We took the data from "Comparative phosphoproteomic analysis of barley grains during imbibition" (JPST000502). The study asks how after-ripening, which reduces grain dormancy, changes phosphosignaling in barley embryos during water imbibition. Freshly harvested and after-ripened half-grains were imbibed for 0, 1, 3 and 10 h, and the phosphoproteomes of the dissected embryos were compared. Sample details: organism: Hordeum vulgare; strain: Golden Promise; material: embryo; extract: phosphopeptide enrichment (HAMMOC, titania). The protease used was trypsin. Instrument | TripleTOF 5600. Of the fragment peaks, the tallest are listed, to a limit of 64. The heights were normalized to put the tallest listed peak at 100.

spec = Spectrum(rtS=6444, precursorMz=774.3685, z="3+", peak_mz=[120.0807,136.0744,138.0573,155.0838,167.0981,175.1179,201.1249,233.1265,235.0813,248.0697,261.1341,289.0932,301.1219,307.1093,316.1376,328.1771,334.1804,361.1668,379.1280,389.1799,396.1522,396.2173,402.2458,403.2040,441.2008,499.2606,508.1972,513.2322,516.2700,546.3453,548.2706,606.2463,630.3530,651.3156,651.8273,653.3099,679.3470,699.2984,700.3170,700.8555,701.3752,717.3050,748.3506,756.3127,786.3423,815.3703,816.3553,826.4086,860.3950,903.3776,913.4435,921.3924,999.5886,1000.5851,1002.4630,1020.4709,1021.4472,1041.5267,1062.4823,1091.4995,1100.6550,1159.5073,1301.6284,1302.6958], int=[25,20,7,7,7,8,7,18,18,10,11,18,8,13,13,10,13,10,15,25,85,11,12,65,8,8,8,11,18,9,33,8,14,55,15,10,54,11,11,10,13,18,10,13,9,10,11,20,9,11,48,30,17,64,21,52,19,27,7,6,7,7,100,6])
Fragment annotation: y1 at 175.1179, y5 at 403.2040, y7 at 679.3470, y8 at 826.4086, y9 at 913.4435, y10 at 1041.5267, y12 at 1301.6284, y12(2+) at 651.3156, y13(2+) at 700.8555, b2 at 201.1249, b8 at 717.3050, b10 at 921.3924, b11 at 1020.4709, y6-NH3 at 499.2606, b8-H2O at 699.2984, b9-H2O at 756.3127, b10-H2O at 903.3776, b11-H2O at 1002.4630, internal PYQ at 389.1799, internal PYQSFY at 786.3423, imm(F) at 120.0807, imm(Y) at 136.0744
Peptide: SIDASDGAGFVPYQSFYLGGGGR
Reliability: very likely, 90%
Close rivals: nothing close
Modifications: none; Calculated mass: 2320.0760 Da; Precursor error: +3.3 ppm; Share of listed intensity explained: 51%; Backbone bonds with an ion: 10 of 22; Precursor neutral mass: 2320.084 Da